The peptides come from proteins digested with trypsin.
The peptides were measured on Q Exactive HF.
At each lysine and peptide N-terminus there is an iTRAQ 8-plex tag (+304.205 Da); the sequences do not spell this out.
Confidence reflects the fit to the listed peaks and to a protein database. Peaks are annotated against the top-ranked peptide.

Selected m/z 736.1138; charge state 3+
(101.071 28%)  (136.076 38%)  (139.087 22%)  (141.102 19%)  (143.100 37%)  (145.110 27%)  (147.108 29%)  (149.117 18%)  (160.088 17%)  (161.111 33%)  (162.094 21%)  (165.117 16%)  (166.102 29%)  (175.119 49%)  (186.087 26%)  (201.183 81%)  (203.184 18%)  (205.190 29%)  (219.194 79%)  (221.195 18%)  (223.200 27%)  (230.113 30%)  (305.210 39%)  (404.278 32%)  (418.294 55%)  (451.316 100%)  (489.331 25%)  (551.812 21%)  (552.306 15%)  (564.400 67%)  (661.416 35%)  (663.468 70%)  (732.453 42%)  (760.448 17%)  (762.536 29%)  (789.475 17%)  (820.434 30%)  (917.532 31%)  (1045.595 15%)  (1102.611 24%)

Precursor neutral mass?
2205.320 Da, from (m/z − 1.00728) × 3.

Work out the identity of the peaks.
{"451.316": "y1", "663.468": "y3", "564.400": "y2", "418.294": "b1", "732.453": "b5", "305.210": "cleaved tag", "661.416": "b4", "917.532": "b7", "762.536": "y4", "101.071": "imm Q", "489.331": "b2", "1102.611": "b9", "789.475": "b6", "1045.595": "b8"}

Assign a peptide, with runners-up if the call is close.
LATAAGQQGLTQVVLK, near certain, 99%

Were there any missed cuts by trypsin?
Missed cleavages: none.

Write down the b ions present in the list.
b1, b2, b4, b5, b6, b7, b8 and b9.

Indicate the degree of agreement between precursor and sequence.
That is an error of -5.0 ppm, since the calculated m/z is 736.1175.

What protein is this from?
Host cell factor 1 (A0A3Q1FNH3), residues 770 to 785; the same sequence is also encoded elsewhere (other genes: 1).